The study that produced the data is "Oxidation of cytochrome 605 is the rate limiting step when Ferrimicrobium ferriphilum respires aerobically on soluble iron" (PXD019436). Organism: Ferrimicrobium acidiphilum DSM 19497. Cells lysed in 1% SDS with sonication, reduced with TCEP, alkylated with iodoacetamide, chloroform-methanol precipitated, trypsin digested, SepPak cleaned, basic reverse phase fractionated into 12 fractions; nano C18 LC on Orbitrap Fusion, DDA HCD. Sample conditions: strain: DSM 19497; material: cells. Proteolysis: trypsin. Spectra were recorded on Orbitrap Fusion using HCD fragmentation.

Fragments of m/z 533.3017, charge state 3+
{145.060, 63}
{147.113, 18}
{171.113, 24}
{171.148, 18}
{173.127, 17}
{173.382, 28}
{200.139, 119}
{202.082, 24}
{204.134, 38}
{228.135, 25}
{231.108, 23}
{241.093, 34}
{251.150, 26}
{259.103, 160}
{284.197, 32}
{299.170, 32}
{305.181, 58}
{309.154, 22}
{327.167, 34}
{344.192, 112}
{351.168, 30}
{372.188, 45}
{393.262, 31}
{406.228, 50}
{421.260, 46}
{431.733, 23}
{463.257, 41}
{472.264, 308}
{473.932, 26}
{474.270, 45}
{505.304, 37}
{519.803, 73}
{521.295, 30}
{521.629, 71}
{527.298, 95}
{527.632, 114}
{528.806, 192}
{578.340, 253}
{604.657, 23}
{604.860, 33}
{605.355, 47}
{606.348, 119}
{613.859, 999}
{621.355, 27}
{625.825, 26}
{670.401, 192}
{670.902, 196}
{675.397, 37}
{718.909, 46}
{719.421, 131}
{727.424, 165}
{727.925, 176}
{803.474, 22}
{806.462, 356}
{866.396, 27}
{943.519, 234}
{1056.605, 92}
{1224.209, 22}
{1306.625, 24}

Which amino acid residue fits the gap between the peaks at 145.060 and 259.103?
The two peaks differ by 114.043; this matches asparagine (N), residue mass 114.043.

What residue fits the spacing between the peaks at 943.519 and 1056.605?
A residue mass of 113.084, that of leucine or isoleucine (L/I), matches the observed gap of 113.086.

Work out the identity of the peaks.
147.113: y1, 204.134: y2, 305.181: y3, 406.228: y4, 606.348: y6, 806.462: y8, 943.519: y9, 472.264: y9^2+, 1056.605: y10, 528.806: y10^2+, 578.340: y11^2+, 613.859: y12^2+, 670.401: y13^2+, 727.424: y14^2+, 145.060: b2, 259.103: b3, 372.188: b4, 463.257: y9-H2O^2+, 519.803: y10-H2O^2+, 718.909: y14-NH3^2+, 241.093: b3-H2O, 231.108: a3, 344.192: a4, 527.298: parent-H2O^3+, 527.632: parent-NH3^3+, 171.113: int AV, 200.139: int NI-CO, 202.082: int SN, 228.135: int NI, 251.150: int IH, 284.197: int IAV, 299.170: int NIA, 670.902: y13^2+ isotope, 727.925: y14^2+ isotope

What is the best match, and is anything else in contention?
GSNIAVIHSITVTTGK
P(correct): 0.99

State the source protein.
DUF5666 domain-containing protein (FEAC_27730, A0A0D8FQR7), residues 109 to 124.